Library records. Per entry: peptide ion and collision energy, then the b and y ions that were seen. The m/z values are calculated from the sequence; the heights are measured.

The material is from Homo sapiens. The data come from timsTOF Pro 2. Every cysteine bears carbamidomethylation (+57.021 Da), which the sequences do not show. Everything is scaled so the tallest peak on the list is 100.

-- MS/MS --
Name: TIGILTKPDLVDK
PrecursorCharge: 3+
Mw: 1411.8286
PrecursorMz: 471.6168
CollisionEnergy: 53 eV
Ion m/z  Height  assignment
215.139  45  b2
262.140  51  y2
361.208  26  y3
385.245  37  b4
470.279  6  b9^2+
474.292  70  y4
589.319  27  y5
686.372  100  y6
814.467  23  y7
915.515  37  y8
1028.599  30  y9

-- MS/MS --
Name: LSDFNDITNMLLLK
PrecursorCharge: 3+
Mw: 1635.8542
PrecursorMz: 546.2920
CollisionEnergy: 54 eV
Ion m/z  Height  assignment
187.144  88  y3^2+
201.123  29  b2
260.197  67  y2
316.150  82  b3
373.281  100  y3
486.365  65  y4
577.262  64  b5
617.405  76  y5
692.289  76  b6
731.448  61  y6
832.496  79  y7

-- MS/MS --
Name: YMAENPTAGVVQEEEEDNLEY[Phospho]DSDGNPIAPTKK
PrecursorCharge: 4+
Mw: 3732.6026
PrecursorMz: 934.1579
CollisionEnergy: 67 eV
Ion m/z  Height  assignment
237.158  4  y4^2+
275.208  34  y2
295.111  28  b2
366.148  11  b3
376.255  54  y3
377.745  18  y7^2+
463.277  5  y9^2+
473.308  67  y4
495.191  10  b4
544.345  100  y5
609.234  27  b5
657.429  12  y6
706.286  7  b6
743.335  15  y13^2+
754.482  23  y7
807.334  10  b7
807.856  6  y14^2+
864.398  17  y15^2+
868.525  26  y8
878.371  11  b8
921.419  16  y16^2+
925.547  14  y9
935.393  22  b9
978.933  9  y17^2+
1034.461  30  b10
1040.573  7  y10
1043.454  10  y18^2+
1107.976  2  y19^2+
1127.605  4  y11
1133.530  10  b11
1172.497  9  y20^2+
1237.018  13  y21^2+
1242.632  17  y12
1261.588  10  b12
1301.047  14  y22^2+
1350.582  6  y23^2+
1390.631  4  b13
1400.116  8  y24^2+
1428.627  6  y25^2+
1464.145  7  y26^2+
1485.662  11  y13
1519.673  2  b14
1614.705  8  y14
1727.789  14  y15
1841.832  2  y16
1956.859  6  y17